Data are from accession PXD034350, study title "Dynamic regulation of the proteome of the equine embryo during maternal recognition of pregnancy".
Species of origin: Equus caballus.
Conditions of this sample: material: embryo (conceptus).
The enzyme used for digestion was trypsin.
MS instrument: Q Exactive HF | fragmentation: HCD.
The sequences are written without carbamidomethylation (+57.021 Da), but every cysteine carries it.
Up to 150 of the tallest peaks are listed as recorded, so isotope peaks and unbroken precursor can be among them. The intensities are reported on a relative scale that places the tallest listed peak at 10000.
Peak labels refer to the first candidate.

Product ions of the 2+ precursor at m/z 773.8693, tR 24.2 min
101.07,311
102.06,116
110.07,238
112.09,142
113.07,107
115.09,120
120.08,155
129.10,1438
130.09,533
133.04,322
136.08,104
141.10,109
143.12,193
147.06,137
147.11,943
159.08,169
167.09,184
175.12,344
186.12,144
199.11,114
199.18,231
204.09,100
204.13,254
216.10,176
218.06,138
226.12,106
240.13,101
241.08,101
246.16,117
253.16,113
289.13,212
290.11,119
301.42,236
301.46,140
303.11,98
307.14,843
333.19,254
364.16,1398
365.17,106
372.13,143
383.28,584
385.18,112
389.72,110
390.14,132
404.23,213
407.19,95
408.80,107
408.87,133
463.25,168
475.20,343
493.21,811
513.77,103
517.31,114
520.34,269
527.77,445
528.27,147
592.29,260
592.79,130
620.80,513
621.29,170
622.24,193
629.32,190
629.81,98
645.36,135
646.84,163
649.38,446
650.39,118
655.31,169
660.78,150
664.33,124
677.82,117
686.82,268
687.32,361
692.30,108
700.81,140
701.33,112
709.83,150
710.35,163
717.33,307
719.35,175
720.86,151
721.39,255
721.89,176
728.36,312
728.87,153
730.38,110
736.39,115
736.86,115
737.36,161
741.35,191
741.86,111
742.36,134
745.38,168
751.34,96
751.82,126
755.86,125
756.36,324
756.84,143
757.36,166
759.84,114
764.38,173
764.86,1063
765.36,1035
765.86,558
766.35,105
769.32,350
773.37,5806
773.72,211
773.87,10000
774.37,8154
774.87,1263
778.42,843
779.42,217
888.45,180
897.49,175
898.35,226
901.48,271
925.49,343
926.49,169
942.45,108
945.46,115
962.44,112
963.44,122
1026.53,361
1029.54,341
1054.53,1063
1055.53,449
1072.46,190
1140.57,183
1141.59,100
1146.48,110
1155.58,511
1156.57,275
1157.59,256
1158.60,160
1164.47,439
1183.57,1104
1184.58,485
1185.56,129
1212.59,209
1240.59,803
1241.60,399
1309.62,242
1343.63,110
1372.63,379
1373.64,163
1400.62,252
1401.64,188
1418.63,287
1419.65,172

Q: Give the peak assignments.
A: 102.06: immonium E; 110.07: immonium H; 112.09: immonium R-NH3; 120.08: immonium F; 129.10: y1-H2O; 130.09: y1-NH3; 133.04: immonium C(cam); 147.11: y1; 199.18: a2; 218.06: internal-GC; 289.13: y2-H2O; 290.11: y2-NH3; 307.14: y2; 364.16: y3; 365.17: y3 iso1; 383.28: b3; 389.72: b6 2+; 463.25: b7 2+; 475.20: y4-H2O; 493.21: y4; 520.34: b4; 527.77: b8 2+; 528.27: b8 2+ iso1; 592.29: b9 2+; 592.79: b9 2+ iso1; 620.80: b10 2+; 622.24: y5; 649.38: b5; 650.39: b5 iso1; 660.78: y10 2+; 692.30: b11-NH3 2+; 700.81: b11 2+; 717.33: y11 2+; 764.86: precursor-H2O 2+; 765.36: precursor-H2O 2+ iso1; 765.86: precursor-H2O 2+ iso2; 769.32: y6; 773.87: precursor 2+; 774.37: precursor 2+ iso1; 774.87: precursor 2+ iso2; 778.42: b6; 779.42: b6 iso1; 897.49: a7; 898.35: y7; 925.49: b7; 926.49: b7 iso1; 1026.53: a8; 1054.53: b8; 1155.58: a9; 1164.47: y9; 1183.57: b9; 1184.58: b9 iso1; 1240.59: b10; 1241.60: b10 iso1; 1372.63: a11; 1373.64: a11 iso1; 1400.62: b11

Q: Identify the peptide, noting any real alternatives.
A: {"ILRHEEFEEGCK": "99%"}